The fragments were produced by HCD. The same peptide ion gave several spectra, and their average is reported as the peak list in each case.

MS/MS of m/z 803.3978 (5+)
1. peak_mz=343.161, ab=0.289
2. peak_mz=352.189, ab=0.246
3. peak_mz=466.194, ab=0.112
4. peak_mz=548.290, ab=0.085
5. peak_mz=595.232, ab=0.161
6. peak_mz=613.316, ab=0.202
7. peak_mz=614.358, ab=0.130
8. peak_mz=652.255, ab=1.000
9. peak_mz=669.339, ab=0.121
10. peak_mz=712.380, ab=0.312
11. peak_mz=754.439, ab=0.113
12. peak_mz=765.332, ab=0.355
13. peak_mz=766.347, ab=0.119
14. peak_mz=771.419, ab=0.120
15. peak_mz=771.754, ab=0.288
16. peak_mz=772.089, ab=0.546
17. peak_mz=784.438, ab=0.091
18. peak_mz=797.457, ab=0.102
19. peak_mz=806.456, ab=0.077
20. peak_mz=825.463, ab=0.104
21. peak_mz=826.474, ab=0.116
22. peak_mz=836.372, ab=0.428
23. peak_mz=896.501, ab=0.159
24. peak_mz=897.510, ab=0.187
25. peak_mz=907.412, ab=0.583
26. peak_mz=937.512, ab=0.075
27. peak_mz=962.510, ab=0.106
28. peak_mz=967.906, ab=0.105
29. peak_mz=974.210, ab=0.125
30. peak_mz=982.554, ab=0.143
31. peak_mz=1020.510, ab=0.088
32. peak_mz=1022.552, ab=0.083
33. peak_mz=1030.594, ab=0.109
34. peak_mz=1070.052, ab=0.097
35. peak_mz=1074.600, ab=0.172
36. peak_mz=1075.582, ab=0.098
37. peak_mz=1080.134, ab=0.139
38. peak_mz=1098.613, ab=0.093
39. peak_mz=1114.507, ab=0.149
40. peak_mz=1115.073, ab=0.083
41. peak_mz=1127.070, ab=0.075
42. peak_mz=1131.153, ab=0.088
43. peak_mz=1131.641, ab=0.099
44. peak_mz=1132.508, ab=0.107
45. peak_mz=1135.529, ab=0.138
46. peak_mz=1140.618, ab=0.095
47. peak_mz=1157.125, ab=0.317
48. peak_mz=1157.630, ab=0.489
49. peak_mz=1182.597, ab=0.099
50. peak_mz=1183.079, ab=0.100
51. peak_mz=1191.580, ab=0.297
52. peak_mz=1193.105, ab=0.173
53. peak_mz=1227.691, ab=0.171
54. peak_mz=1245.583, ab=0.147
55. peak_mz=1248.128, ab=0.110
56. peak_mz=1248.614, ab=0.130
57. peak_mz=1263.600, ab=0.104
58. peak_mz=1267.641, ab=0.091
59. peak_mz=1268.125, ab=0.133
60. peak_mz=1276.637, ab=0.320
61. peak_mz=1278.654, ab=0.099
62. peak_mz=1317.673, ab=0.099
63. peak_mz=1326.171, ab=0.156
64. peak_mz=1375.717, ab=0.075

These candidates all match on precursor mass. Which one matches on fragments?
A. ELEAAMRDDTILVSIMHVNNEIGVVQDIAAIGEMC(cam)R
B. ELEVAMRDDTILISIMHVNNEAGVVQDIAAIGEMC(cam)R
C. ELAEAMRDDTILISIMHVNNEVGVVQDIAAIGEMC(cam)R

Answer: A
The b and y ion matches total 19 for A, 13 for B and 15 for C.

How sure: near certain
Explained peaks: internal VQD at 343.161, y3+ at 466.194, y4+ at 595.232, y5+ at 652.255, y6+ at 765.332, y6+ 13C at 766.347, y7+ at 836.372, y8+ at 907.412, y9+ at 1020.510, b19++ at 1070.052, b10-H2O+ at 1114.507, b20++ at 1127.070, b10+ at 1132.508, y10+ at 1135.529, b21-H2O++ at 1182.597, b21-NH3++ at 1183.079, b21++ at 1191.580, b11+ at 1245.583, b22++ at 1248.128, b22++ 13C at 1248.614, y11+ at 1263.600, b23-H2O++ at 1267.641, b23-NH3++ at 1268.125, b23++ at 1276.637, y23++ at 1278.654, b24-NH3++ at 1317.673, b24++ at 1326.171, b25++ at 1375.717